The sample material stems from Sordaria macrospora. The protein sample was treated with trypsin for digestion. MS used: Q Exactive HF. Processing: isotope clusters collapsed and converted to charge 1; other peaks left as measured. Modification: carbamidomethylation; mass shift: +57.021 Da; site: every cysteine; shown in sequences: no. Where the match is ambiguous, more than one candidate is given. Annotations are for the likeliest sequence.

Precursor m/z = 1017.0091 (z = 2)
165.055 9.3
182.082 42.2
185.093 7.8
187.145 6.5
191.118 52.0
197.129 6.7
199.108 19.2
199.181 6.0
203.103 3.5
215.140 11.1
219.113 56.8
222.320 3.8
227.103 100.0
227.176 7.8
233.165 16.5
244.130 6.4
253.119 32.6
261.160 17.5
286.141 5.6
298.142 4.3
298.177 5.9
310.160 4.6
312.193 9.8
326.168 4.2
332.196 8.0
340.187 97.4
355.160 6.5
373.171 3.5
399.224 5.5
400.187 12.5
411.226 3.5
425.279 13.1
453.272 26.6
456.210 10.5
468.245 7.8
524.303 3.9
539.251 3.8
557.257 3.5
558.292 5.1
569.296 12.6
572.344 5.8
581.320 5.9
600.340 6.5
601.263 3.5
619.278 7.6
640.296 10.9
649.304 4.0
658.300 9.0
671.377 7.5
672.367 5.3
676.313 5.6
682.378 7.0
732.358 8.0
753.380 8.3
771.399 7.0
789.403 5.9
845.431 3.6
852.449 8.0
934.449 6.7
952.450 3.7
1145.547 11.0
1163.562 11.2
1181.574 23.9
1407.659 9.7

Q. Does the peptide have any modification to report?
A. No modifications to list.

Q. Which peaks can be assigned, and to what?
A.
* 182.082 = y1
* 187.145 = a2
* 197.129 = b2-H2O
* 215.140 = b2
* 253.119 = y2
* 286.141 = internal DGL
* 298.142 = internal APE
* 298.177 = b3-H2O
* 332.196 = internal IFA
* 340.187 = internal PEL
* 355.160 = internal GAPE
* 373.171 = internal SDGL
* 399.224 = b4-H2O
* 400.187 = y3
* 411.226 = internal APEL
* 453.272 = internal PELI
* 600.340 = internal PELIF
* 658.300 = b7-H2O
* 671.377 = internal PELIFA
* 676.313 = b7
* 771.399 = b8-H2O
* 789.403 = b8
* 852.449 = y7
* 934.449 = b9-H2O
* 952.450 = b9
* 1163.562 = b12-H2O
* 1181.574 = b12
* 1407.659 = b14

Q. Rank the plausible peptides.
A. ITTTSDGLYTGAPELIFAY
Match probability: 99%